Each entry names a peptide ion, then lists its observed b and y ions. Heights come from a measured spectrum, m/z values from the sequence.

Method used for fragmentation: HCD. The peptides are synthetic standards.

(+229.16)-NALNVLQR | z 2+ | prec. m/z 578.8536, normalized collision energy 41
175.12 / 580 <y1>
303.18 / 90 <y2>
344.21 / 220 <b1>
415.25 / 360 <b2>
416.26 / 90 <y3>
515.33 / 50 <y4>
528.33 / 300 <b3>
629.37 / 80 <y5>
642.38 / 1000 <b4>
741.45 / 430 <b5>
742.46 / 170 <y6>
813.49 / 140 <y7>
854.53 / 110 <b6>

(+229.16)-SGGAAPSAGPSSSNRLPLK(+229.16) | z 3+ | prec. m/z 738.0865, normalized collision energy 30
293.71 / 80 <y3(2+)>
317.20 / 250 <b1>
374.22 / 90 <b2>
376.28 / 300 <y1>
428.30 / 40 <y5(2+)>
431.25 / 90 <b3>
485.32 / 40 <y6(2+)>
489.36 / 40 <y2>
502.28 / 270 <b4>
528.84 / 40 <y7(2+)>
573.32 / 830 <b5>
586.41 / 740 <y3>
664.40 / 140 <y10(2+)>
692.91 / 240 <y11(2+)>
699.50 / 270 <y4>
728.43 / 370 <y12(2+)>
757.40 / 560 <b7>
771.94 / 70 <y13(2+)>
813.92 / 210 <b16(2+)>
820.47 / 1000 <y14(2+)>
828.44 / 270 <b8>
855.99 / 320 <y15(2+)>
862.45 / 40 <b17(2+)>
885.46 / 230 <b9>
918.99 / 230 <b18(2+)>
920.02 / 150 <y17(2+)>
948.53 / 400 <y18(2+)>
1069.55 / 70 <b11>
1327.79 / 60 <y10>
1384.81 / 60 <y11>
1455.85 / 30 <y12>
1639.93 / 50 <y14>

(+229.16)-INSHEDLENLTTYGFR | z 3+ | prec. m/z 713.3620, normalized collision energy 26
175.12 / 50 <y1>
322.19 / 20 <y2>
341.20 / 190 <b4(2+)>
343.25 / 10 <b1>
379.21 / 70 <y3>
405.72 / 270 <b5(2+)>
457.30 / 20 <b2>
463.23 / 1000 <b6(2+)>
519.77 / 360 <b7(2+)>
542.27 / 90 <y4>
544.33 / 80 <b3>
584.30 / 550 <b8(2+)>
641.32 / 620 <b9(2+)>
643.32 / 190 <y5>
681.39 / 110 <b4>
697.86 / 340 <b10(2+)>
744.37 / 520 <y6>
748.38 / 50 <b11(2+)>
797.88 / 10 <y13(2+)>
798.91 / 20 <b12(2+)>
810.43 / 30 <b5>
857.45 / 170 <y7>
908.95 / 10 <b14(2+)>
925.46 / 40 <b6>
971.49 / 310 <y8>
982.48 / 20 <b15(2+)>
1038.54 / 20 <b7>
1100.54 / 210 <y9>
1167.58 / 20 <b8>
1213.62 / 70 <y10>
1328.65 / 90 <y11>
1457.69 / 40 <y12>

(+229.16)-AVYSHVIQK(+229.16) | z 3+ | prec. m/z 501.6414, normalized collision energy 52
301.21 / 1000 <b1>
376.28 / 270 <y1>
400.28 / 920 <b2>
504.33 / 140 <y2>
563.34 / 430 <b3>
617.42 / 50 <y3>
650.37 / 220 <b4>

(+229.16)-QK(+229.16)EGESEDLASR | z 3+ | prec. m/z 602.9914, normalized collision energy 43
175.12 / 420 <y1>
262.15 / 60 <y2>
333.19 / 60 <y3>
358.23 / 150 <b1>
422.77 / 100 <b3(2+)>
446.27 / 650 <y4>
451.28 / 50 <b4(2+)>
515.80 / 190 <b5(2+)>
559.32 / 80 <b6(2+)>
561.30 / 100 <y5>
623.84 / 110 <b7(2+)>
681.35 / 1000 <b8(2+)>
690.34 / 20 <y6>
725.37 / 120 <y11(2+)>
737.89 / 110 <b9(2+)>
773.41 / 50 <b10(2+)>
777.37 / 110 <y7>
816.93 / 70 <b11(2+)>
906.42 / 20 <y8>
963.44 / 90 <y9>
1092.48 / 40 <y10>

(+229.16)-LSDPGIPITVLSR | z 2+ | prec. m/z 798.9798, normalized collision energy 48
175.12 / 500 <y1>
262.15 / 130 <y2>
343.25 / 420 <b1>
375.24 / 110 <y3>
393.25 / 310 <y7(2+)>
430.29 / 240 <b2>
474.30 / 80 <y4>
478.30 / 50 <y9(2+)>
545.31 / 1000 <b3>
575.35 / 70 <y5>
642.37 / 40 <b4>
688.44 / 20 <y6>
699.39 / 460 <b5>
785.49 / 190 <y7>
812.47 / 230 <b6>
898.57 / 10 <y8>
955.59 / 20 <y9>
1022.61 / 10 <b8>
1052.65 / 470 <y10>

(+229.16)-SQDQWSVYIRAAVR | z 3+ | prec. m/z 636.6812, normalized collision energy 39
175.12 / 1000 <y1>
274.19 / 60 <y2>
317.20 / 150 <b1>
343.23 / 30 <y6(2+)>
345.22 / 70 <y3>
416.26 / 270 <y4>
424.76 / 60 <y7(2+)>
445.26 / 150 <b2>
474.29 / 70 <y8(2+)>
517.81 / 60 <y9(2+)>
560.29 / 810 <b3>
610.85 / 90 <y10(2+)>
674.88 / 980 <y11(2+)>
685.45 / 30 <y6>
688.35 / 630 <b4>
732.39 / 70 <y12(2+)>
746.89 / 100 <b10(2+)>
782.41 / 70 <b11(2+)>
796.42 / 120 <y13(2+)>
817.93 / 270 <b12(2+)>
848.51 / 50 <y7>
867.46 / 330 <b13(2+)>
874.43 / 90 <b5>
961.46 / 140 <b6>
1034.61 / 40 <y9>
1060.53 / 90 <b7>

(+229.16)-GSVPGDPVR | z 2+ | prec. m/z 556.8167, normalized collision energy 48
175.12 / 690 <y1>
274.19 / 30 <y2>
287.19 / 90 <b1>
371.24 / 1000 <y3>
374.22 / 510 <b2>
473.29 / 290 <b3>
627.37 / 40 <b5>
640.34 / 20 <y6>
742.39 / 160 <b6>

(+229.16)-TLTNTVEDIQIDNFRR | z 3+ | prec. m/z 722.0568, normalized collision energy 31
175.12 / 222 <y1>
296.67 / 1000 <y4(2+)>
531.30 / 1000 <y8(2+)>
588.81 / 111 <y9(2+)>
659.39 / 111 <b4>
760.44 / 222 <b5>
859.51 / 111 <b6>
917.48 / 111 <y15(2+)>
988.55 / 111 <b7>
995.53 / 222 <b15(2+)>
1103.58 / 667 <b8>
1572.83 / 222 <b12>

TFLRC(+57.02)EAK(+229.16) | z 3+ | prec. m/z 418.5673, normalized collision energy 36
249.12 / 60 <b2>
368.70 / 10 <y4(2+)>
376.28 / 410 <y1>
446.75 / 180 <y5(2+)>
447.31 / 300 <y2>
503.29 / 1000 <y6(2+)>
518.31 / 20 <b4>
576.36 / 100 <y3>
576.82 / 360 <y7(2+)>
678.34 / 40 <b5>
736.39 / 200 <y4>
807.38 / 10 <b6>

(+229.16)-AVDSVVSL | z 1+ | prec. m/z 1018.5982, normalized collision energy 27
301.21 / 130 <b1>
400.28 / 230 <b2>
515.30 / 680 <b3>
602.33 / 340 <b4>
701.40 / 920 <b5>
718.40 / 10 <y7>
800.47 / 1000 <b6>
887.50 / 360 <b7>

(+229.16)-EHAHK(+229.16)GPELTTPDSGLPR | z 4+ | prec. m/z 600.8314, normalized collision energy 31
272.17 / 36 <y2>
352.69 / 71 <b4(2+)>
354.55 / 71 <b5(3+)>
371.20 / 607 <y7(2+)>
373.55 / 71 <b6(3+)>
421.72 / 107 <y8(2+)>
442.28 / 71 <y4>
448.92 / 393 <b8(3+)>
486.61 / 322 <b9(3+)>
496.27 / 71 <b2>
520.30 / 179 <b10(3+)>
529.31 / 428 <y5>
531.32 / 143 <b5(2+)>
553.98 / 357 <b11(3+)>
559.83 / 71 <b6(2+)>
567.31 / 71 <b3>
624.67 / 143 <b13(3+)>
644.34 / 214 <y6>
672.87 / 107 <b8(2+)>
729.42 / 143 <b9(2+)>
741.39 / 1000 <y7>
779.94 / 107 <b10(2+)>
830.46 / 143 <b11(2+)>
842.44 / 179 <y8>
848.98 / 71 <y14(2+)>
943.48 / 143 <y9>
1056.57 / 36 <y10>

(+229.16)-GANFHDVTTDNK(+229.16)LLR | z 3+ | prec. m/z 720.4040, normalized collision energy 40
120.08 / 170 <immonium F>
175.12 / 670 <y1>
287.19 / 430 <b1>
288.20 / 130 <y2>
358.23 / 730 <b2>
378.70 / 170 <b5(2+)>
379.78 / 20 <y4(2+)>
401.29 / 60 <y3>
436.22 / 1000 <b6(2+)>
436.80 / 360 <y5(2+)>
472.27 / 750 <b3>
485.75 / 60 <b7(2+)>
494.31 / 30 <y6(2+)>
536.27 / 30 <b8(2+)>
595.36 / 30 <y8(2+)>
619.34 / 840 <b4>
644.89 / 290 <y9(2+)>
702.41 / 60 <y10(2+)>
756.40 / 140 <b5>
758.54 / 30 <y4>
770.94 / 80 <y11(2+)>
844.47 / 40 <y12(2+)>
871.43 / 440 <b6>
872.59 / 260 <y5>
879.96 / 50 <b12(2+)>
936.50 / 30 <b13(2+)>
937.01 / 30 <y14(2+)>
970.49 / 80 <b7>
987.61 / 100 <y6>
993.05 / 140 <b14(2+)>
1071.54 / 110 <b8>
1088.66 / 160 <y7>
1189.71 / 220 <y8>
1287.62 / 80 <b10>
1403.81 / 180 <y10>
1540.86 / 60 <y11>

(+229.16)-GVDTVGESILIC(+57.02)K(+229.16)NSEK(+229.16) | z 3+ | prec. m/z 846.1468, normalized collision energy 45
287.19 / 360 <b1>
376.28 / 320 <y1>
386.26 / 200 <b2>
501.29 / 1000 <b3>
505.32 / 70 <y2>
592.35 / 100 <y3>
602.33 / 460 <b4>
612.34 / 30 <y6(2+)>
701.40 / 240 <b5>
706.39 / 100 <y4>
758.42 / 200 <b6>
887.47 / 230 <b7>
974.50 / 240 <b8>
1087.58 / 70 <b9>
1200.67 / 40 <b10>
1223.68 / 40 <y6>